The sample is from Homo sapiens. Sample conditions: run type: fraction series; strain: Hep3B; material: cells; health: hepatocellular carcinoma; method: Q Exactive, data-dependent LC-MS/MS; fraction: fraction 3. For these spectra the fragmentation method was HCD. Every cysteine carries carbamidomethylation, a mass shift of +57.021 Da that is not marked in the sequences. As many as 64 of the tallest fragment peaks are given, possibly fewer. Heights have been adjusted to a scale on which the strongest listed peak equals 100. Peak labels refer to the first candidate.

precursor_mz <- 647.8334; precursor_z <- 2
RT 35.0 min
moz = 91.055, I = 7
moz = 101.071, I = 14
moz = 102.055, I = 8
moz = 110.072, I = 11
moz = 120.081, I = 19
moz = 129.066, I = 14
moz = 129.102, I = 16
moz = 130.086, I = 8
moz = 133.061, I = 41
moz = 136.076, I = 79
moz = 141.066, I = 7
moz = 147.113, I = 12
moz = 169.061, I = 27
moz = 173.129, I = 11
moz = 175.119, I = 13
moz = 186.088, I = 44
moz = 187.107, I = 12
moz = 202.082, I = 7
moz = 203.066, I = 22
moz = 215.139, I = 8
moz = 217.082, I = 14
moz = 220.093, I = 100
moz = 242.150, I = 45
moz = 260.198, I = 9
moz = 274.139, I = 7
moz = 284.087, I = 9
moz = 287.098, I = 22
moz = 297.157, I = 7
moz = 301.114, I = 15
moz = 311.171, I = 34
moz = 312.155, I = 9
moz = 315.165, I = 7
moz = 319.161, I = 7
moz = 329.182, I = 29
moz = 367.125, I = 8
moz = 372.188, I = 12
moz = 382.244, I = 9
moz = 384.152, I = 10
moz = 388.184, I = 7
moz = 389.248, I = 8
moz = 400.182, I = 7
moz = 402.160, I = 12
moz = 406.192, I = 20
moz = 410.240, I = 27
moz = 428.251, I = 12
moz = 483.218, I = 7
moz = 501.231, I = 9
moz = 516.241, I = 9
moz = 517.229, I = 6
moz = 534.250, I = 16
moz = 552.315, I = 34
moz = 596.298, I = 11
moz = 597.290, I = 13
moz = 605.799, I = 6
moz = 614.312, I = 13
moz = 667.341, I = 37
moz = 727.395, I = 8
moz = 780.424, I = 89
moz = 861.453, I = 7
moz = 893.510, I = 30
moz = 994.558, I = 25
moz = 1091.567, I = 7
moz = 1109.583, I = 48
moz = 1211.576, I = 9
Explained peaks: {"y1": 175.119, "y3": 389.248, "y4": 552.315, "y5": 667.341, "y6": 780.424, "y7": 893.510, "y8": 994.558, "y9": 1109.583, "b2": 186.088, "b3": 301.114, "b4": 402.160, "y9-H2O": 1091.567, "b2-NH3": 169.061, "b3-NH3": 284.087, "b4-H2O": 384.152, "int. TI": 215.139, "int. DT": 217.082, "imm. Q": 101.071, "imm. Y": 136.076}
Matches:
* GQDTILDYTLR (confidence 99%)
Modifications: none; Precursor error: -3.3 ppm; Intensity explained: 43%; Source protein: Oxidized purine nucleoside triphosphate hydrolase (NUDT1, P36639); Organism: Homo sapiens; Order taken from the database: G1-Q2, T9-L10